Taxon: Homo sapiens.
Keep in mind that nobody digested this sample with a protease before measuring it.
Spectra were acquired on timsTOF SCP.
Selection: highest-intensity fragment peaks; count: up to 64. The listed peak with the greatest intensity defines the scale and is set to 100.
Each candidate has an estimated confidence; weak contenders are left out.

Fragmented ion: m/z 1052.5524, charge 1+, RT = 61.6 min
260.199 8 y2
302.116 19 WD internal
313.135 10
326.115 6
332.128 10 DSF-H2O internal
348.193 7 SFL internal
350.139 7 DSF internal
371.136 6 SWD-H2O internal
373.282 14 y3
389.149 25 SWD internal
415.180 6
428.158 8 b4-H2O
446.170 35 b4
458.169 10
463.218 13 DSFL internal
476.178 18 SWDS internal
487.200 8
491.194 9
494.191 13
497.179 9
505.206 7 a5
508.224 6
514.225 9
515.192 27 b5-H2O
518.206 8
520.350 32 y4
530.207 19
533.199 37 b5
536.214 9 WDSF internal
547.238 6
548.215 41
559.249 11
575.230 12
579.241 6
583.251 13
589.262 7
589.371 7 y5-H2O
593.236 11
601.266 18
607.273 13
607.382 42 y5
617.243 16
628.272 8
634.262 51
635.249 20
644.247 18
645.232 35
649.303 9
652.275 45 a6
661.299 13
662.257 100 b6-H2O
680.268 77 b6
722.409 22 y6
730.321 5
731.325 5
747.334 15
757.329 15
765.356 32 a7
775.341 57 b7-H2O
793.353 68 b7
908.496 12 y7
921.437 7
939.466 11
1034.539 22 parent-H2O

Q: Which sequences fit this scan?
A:
  GSWDSFLKI	99%

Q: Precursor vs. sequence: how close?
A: The m/z should be 1052.5411 in theory, so the error is +10.7 ppm.

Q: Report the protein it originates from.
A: Guanine nucleotide-binding protein G(I)/G(S)/G(T) subunit beta-2 (GNB2, P62879), residues 330 to 338 (not unique: other genes encoding it, 2).

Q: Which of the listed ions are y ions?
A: y2, y3, y4, y5, y6 and y7.

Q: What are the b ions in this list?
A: b4, b5, b6 and b7.